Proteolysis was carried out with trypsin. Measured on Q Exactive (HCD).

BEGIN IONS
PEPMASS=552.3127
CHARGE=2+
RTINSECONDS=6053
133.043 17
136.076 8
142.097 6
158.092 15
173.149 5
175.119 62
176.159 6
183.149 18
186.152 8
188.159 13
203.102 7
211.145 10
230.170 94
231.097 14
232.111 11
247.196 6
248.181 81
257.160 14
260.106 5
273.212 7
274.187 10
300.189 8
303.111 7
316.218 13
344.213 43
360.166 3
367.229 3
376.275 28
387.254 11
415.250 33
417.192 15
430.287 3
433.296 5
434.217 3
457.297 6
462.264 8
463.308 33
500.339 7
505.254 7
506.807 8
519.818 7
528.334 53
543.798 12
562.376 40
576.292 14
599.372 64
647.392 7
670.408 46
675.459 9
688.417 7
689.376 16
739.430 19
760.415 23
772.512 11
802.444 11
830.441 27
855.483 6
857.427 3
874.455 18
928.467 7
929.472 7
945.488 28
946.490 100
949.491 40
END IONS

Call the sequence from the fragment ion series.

Neutral precursor mass: 1102.611 Da, from m/z 552.3127 at charge 2+.

y fragments, read from the C-terminus, starting with one water and one proton (19.018):
y1 175.119: +156.101 = R
y2 274.187: +99.068 = V
y3 434.217: +160.030 = C(+57.02)
y4 505.254: +71.037 = A
y5 576.292: +71.038 = A
y6 689.376: +113.084 = L/I
y7 760.415: +71.039 = A
From the end of the y ladder to the whole peptide (MH+): 343.20 = N with the terminal +229.16

Take a proton (1.007) as the start and read the b series from the N-terminus:
b1 344.213: +343.206 = N with the terminal +229.16
b2 415.250: +71.037 = A
b3 528.334: +113.084 = L/I
b4 599.372: +71.038 = A
b5 670.408: +71.036 = A
b6 830.441: +160.033 = C(+57.02)
From the final b ion to the full peptide (MH+, water subtracted): 255.17 = possibly R + V

The match is (tmt)-NALAAC(cam)VR (calculated mass 1102.612 Da). The steps do not tell L from I, so the letters chosen there are not shown by the ladders.

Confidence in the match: firm, 99%
Fragment matches: 133.043 [C(cam) immonium]; 158.092 [y1-17]; 175.119 [y1]; 230.170 [whole tag]; 257.160 [y2-17]; 274.187 [y2]; 303.111 [internal-AAC(cam)]; 316.218 [a1]; 344.213 [b1]; 387.254 [a2]; 415.250 [b2]; 417.192 [y3-17]; 434.217 [y3]; 500.339 [a3]; 505.254 [y4]; 528.334 [b3]; 543.798 [precursor-17^2+]; 576.292 [y5]; 599.372 [b4]; 670.408 [b5]; 689.376 [y6]; 760.415 [y7]; 802.444 [a6]; 830.441 [b6]